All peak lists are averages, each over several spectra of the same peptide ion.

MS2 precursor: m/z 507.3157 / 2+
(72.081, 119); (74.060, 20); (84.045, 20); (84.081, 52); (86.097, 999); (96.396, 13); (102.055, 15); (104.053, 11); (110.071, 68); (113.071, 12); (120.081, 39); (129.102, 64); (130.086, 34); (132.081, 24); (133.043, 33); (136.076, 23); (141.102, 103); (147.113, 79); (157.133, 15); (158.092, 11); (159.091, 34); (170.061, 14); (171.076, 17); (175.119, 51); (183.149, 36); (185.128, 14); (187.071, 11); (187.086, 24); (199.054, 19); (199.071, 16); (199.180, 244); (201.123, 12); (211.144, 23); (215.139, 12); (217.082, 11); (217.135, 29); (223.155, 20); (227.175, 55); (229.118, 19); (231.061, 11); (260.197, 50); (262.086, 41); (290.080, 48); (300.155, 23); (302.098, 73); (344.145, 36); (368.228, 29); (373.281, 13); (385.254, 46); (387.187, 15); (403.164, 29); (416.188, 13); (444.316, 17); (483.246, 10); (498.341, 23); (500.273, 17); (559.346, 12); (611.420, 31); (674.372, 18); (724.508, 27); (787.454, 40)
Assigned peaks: 147.113 y1 +K | 260.197 y2 +I | 373.281 y3 +L | 444.316 y4 +A | 559.346 y5 +D | 674.372 y6 +D | 787.454 y7 +I | 227.175 b2 +II | 129.102 y1-H2O | 130.086 y1-NH3 | 199.180 a2 | 157.133 int(AL-CO) | 185.128 int(AL) | 187.071 int(DA) | 201.123 int(ID-CO) | 229.118 int(ID) | 231.061 int(DD) | 300.155 int(DAL) | 302.098 int(DDA) | 344.145 int(IDD) | 84.081 imm K-NH3 | 86.097 imm L/I
First choice: IIIDDALIK, probability 0.99
Modifications: none | Chemical formula: C47H84N10O14 | Theoretical neutral mass: 1012.6168 Da | Share of listed intensity explained: 62% | Bond coverage: 7 of 8 | Order taken from the database: none

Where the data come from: The sample was sourced from Escherichia coli. The spectra were recorded with HCD fragmentation.